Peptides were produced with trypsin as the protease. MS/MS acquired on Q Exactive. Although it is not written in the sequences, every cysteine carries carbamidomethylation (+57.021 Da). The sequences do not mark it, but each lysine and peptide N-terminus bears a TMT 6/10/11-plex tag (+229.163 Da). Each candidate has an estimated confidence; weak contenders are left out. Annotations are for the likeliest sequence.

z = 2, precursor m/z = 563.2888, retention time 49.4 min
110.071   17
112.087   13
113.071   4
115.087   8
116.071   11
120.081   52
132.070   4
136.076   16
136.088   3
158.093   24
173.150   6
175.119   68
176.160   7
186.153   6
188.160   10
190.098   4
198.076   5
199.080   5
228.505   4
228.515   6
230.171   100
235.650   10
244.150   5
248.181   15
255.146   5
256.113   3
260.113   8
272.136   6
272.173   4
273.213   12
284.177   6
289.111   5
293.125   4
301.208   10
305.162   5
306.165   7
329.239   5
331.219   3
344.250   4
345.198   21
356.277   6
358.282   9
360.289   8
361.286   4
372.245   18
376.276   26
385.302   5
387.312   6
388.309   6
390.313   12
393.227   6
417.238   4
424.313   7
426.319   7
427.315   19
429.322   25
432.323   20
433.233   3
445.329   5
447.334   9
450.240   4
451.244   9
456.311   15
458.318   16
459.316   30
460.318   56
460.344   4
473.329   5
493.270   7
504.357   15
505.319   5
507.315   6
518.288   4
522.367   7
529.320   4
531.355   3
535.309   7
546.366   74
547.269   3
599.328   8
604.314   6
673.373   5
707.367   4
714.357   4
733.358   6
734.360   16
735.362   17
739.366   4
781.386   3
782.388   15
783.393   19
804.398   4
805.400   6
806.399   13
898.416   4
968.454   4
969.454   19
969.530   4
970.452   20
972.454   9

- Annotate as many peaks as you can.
  whole tag	230.171
y1	175.119
Imm-F	120.081
y1-NH3	158.093
b1	345.198
Imm-R-NH3	112.087
y3	393.227
b5	733.358
b4	604.314
y2-NH3	305.162
b6	804.398
y7	781.386

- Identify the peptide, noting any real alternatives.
  DATSEAFR
Estimated confidence: 95%

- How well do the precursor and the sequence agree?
  m/z calculated: 563.2905. Resulting error: -3.1 ppm.

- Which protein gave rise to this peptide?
  Tryptophan synthase (TRP5, P00931), residues 465 to 472.

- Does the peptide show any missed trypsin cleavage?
  Zero missed sites.

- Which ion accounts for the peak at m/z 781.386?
  mz=781.386; ion=y7; description=the last 7 residues (ATSEAFR), charge 1+